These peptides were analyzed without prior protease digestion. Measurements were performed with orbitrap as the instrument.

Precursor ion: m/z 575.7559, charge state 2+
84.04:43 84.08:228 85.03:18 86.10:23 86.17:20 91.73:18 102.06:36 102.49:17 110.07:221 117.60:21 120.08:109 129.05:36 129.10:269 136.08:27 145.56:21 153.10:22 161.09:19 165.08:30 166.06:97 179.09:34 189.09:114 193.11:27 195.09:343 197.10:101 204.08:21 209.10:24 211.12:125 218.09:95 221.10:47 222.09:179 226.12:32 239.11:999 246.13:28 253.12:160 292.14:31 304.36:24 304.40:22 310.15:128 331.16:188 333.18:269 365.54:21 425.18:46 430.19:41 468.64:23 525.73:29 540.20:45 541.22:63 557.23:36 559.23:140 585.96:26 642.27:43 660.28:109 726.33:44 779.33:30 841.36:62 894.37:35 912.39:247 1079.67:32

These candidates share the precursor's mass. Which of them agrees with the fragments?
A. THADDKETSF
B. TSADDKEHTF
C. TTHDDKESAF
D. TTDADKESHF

Candidate A, THADDKETSF.

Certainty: almost certain
Matched peaks:
- Imm-E-H2O, 84.04
- Imm-K-NH3, 84.08
- Imm-E, 102.06
- Imm-H, 110.07
- Imm-F, 120.08
- internal TS-CO, 161.09
- internal TS, 189.09
- internal HA, 209.10
- a2, 211.12
- b2-H2O, 221.10
- b2, 239.11
- y2, 253.12
- b3-H2O, 292.14
- b3, 310.15
- b4, 425.18
- internal ADDK, 430.19
- b5, 540.20
- y6, 726.33
- b7-H2O, 779.33
- y7, 841.36
- y8, 912.39